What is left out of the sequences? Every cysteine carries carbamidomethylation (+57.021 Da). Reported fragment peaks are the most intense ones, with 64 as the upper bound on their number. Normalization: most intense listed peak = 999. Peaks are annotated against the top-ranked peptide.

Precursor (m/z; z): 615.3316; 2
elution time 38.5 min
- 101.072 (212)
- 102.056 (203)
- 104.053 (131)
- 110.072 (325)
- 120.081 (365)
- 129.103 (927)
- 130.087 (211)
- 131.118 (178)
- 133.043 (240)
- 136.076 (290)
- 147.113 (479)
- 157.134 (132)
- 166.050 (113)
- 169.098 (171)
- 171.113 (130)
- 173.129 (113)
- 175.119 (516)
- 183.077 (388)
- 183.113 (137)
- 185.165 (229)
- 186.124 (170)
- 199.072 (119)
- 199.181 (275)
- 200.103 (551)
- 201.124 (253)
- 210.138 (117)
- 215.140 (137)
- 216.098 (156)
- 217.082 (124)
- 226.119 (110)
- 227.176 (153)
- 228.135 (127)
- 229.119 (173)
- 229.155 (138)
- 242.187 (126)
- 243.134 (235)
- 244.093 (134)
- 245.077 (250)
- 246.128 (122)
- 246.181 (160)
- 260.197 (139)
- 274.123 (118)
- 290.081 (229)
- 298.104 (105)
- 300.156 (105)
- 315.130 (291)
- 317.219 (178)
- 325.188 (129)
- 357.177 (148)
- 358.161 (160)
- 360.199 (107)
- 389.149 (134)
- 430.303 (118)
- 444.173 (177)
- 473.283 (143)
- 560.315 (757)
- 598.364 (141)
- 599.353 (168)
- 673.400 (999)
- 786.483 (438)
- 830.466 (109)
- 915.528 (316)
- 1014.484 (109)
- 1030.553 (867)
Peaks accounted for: 175.12 y1; 360.20 y3; 473.28 y4; 560.32 y5; 673.40 y6; 786.48 y7; 915.53 y8; 1030.55 y9; 200.10 b2; 315.13 b3; 444.17 b4; 183.08 b2-NH3; 298.10 b3-NH3; 358.16 int. DEI; 101.07 Imm-Q; 102.06 Imm-E
Peptide: AQDEIISLNAR (99%)
Modifications: none
Calculated mass: 1228.6412 Da
Backbone bonds with an ion: 8 of 10
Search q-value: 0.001
Measured neutral mass: 1228.649 Da
Stretches of unproven order: A1-Q2, N9-A10

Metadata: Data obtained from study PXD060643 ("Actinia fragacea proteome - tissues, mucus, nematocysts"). The sample analysed here came from Actinia fragacea. Recorded for this sample: extract: SDT buffer protein extract, trypsin digest. enzyme=trypsin. Instrument used: Q Exactive HF. Fragmentation used: HCD.